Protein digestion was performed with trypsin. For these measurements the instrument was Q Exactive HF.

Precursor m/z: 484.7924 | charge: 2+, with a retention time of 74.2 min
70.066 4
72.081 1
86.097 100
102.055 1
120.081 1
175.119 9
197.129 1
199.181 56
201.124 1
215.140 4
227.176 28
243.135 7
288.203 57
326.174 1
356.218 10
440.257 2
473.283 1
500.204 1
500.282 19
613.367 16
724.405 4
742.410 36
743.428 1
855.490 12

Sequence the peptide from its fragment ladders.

With a charge of 2+, the precursor at m/z 484.7924 amounts to 967.570 Da as a neutral molecule.

y ladder as read from the C-terminus, with water plus a proton (19.018) as the base:
y1 175.119: +156.101 = R
y2 288.203: +113.084 = L/I
y4 500.282: +212.079 = possibly D + P
y5 613.367: +113.085 = L/I
y6 742.410: +129.043 = E
y7 855.490: +113.080 = L/I
Whole peptide (MH+) minus the last y ion: 113.09 = L/I

Reading from the N-terminal end, the b series starts at a proton (1.007):
b2 227.176: +226.169 = tentatively L/I + L/I
b3 356.218: +129.042 = E

Partial sequence: LLEL<gap 212.079>LR. L stands for leucine or isoleucine, which have the same mass.

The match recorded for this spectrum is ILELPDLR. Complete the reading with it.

212.079: PD, 212.080 by calculation
The peptide's calculated mass is 967.570 Da.

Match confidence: almost certain, 99%
What each peak is: immonium L/I = 86.097, y2 = 288.203, a2 = 199.181, y6 = 742.410, b2 = 227.176, y4 = 500.282, y5 = 613.367, y7 = 855.490, b3 = 356.218, y1 = 175.119, LE internal = 243.135, immonium P = 70.066, y6-H2O = 724.405, LE-CO internal = 215.140, immonium E = 102.055